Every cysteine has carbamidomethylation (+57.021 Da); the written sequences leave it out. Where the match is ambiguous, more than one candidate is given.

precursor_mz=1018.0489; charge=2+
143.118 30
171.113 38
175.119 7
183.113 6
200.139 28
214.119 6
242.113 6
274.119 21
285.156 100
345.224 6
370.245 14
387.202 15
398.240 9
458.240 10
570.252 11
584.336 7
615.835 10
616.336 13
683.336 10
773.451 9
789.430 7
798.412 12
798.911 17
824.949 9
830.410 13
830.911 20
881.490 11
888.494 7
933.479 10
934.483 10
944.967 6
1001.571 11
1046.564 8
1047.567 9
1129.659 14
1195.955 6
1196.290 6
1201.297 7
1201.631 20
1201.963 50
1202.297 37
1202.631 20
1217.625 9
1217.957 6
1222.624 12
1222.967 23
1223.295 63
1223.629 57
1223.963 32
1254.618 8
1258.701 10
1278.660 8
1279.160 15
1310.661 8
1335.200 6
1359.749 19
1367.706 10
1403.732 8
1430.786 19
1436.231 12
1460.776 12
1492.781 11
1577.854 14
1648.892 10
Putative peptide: SWLAFATEKLDELSVLGR 0.99
Elemental formula: C93H147N23O28
Error: +2.3 ppm
Bonds covered: 11 of 17
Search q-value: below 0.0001
From protein: 5-methyltetrahydropteroyltriglutamate--homocysteine methyltransferase (metE, Q0K0V6)
Measured neutral mass: 2034.083 Da
Peak assignments:
ion	m/z
y1	175.119
b2	274.119
y3	345.224
b3	387.202
b4	458.240
y7	773.451
y14^2	789.430
y15^2	824.949
y16^2	881.490
y9	1001.571
y10	1129.659
y11	1258.701
y12	1359.749
y13	1430.786
y14	1577.854
y15	1648.892

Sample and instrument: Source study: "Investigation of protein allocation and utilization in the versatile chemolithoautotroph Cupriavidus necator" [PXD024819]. The analysed material came from Cupriavidus necator H16. The sample: strain: H16 (DSM 428); genome: GCA_000009285.2; material: whole cells; setting: chemostat steady state; medium: minimal medium, ammonium limitation (fructose carbon source); dilution rate: 0.20 per hour. Enzymatic digestion was performed using trypsin. Instrument: Q Exactive HF (fragmentation by HCD).